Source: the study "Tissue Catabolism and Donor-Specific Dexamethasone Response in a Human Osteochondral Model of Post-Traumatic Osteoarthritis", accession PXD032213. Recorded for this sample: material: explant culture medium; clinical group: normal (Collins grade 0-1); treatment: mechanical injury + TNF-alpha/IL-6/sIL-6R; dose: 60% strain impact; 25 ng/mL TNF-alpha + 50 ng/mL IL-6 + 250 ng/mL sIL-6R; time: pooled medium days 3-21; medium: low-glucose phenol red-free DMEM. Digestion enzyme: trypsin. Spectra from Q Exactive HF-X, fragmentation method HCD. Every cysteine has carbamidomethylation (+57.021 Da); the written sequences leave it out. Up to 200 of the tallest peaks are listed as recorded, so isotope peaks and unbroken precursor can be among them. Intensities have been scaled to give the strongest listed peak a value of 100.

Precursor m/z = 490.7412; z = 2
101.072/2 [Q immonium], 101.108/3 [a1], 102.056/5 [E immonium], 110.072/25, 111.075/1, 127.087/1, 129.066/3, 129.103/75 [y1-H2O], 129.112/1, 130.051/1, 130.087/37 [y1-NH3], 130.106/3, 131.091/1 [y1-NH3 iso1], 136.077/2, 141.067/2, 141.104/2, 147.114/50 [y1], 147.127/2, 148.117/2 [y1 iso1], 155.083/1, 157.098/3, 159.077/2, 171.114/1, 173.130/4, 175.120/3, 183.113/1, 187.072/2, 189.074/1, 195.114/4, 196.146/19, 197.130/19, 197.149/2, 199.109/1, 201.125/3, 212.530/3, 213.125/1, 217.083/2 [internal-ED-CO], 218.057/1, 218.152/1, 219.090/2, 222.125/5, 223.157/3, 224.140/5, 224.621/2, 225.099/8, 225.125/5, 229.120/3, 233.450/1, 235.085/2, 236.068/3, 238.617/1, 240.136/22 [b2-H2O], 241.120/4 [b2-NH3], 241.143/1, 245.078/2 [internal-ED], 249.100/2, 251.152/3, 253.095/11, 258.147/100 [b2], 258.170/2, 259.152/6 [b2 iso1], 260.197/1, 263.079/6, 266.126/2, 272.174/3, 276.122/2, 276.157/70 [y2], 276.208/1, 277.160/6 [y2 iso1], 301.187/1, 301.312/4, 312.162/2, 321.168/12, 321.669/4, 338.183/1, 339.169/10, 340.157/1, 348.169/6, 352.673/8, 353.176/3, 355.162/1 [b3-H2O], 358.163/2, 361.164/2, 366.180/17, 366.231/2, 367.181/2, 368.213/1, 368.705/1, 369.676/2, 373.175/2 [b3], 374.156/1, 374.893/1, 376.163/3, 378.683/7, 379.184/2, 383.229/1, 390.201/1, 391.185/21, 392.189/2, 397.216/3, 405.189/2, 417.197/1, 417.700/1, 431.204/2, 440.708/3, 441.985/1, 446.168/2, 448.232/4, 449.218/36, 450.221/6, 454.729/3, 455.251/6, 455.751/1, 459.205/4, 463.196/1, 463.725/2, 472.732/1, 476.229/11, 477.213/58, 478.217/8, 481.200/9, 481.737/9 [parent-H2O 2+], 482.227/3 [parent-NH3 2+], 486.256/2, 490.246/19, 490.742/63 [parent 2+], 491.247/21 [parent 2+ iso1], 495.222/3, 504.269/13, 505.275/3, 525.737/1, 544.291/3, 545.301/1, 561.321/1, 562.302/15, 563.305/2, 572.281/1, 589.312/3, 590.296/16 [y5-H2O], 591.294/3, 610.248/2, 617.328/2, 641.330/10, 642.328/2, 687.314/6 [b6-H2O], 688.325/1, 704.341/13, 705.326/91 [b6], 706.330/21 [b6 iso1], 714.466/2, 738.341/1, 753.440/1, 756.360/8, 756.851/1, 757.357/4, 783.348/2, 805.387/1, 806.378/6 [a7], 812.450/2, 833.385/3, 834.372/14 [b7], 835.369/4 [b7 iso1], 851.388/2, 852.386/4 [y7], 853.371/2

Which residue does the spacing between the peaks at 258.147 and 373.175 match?
The gap amounts to 115.028; the matching residue is aspartate (D) at residue mass 115.027.

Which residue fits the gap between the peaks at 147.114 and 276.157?
The interval measures 129.043 and matches glutamate (E), residue mass 129.043.

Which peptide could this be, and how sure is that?
KEDFGQEK [85%]